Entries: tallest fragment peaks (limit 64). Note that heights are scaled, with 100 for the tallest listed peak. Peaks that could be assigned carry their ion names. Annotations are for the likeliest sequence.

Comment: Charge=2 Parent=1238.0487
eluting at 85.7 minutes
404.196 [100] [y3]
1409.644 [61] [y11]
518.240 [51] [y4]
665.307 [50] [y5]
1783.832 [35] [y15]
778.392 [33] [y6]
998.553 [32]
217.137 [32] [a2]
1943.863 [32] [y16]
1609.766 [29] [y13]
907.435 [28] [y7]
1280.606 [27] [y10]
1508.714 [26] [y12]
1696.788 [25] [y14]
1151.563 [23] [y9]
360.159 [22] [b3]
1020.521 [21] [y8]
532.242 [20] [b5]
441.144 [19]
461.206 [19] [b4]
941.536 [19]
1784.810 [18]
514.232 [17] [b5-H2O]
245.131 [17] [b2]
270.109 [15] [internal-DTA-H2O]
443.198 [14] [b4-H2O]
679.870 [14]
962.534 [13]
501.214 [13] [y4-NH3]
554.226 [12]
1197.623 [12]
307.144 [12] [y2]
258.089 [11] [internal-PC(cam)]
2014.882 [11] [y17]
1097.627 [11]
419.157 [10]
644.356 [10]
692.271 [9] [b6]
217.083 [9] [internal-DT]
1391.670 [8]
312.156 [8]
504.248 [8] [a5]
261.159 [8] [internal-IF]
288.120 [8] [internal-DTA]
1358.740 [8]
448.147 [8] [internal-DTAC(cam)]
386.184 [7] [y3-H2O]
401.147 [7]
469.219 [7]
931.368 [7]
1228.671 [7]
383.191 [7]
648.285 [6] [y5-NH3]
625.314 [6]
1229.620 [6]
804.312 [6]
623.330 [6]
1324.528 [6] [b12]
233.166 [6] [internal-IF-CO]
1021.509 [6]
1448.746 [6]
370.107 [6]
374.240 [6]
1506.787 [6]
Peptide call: MIDTAC(cam)SSTVEEMLEIFNPC(cam)K, probability 99%
Bonds covered: 18 of 20
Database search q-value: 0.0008
Measured neutral mass: 2474.083 Da
Order taken from the database: M1-I2, C20-K21

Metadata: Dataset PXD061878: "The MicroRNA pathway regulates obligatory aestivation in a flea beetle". The sample under study is from Psylliodes chrysocephalus. enzyme=trypsin. Fragment spectra were generated by HCD and measured on Q Exactive.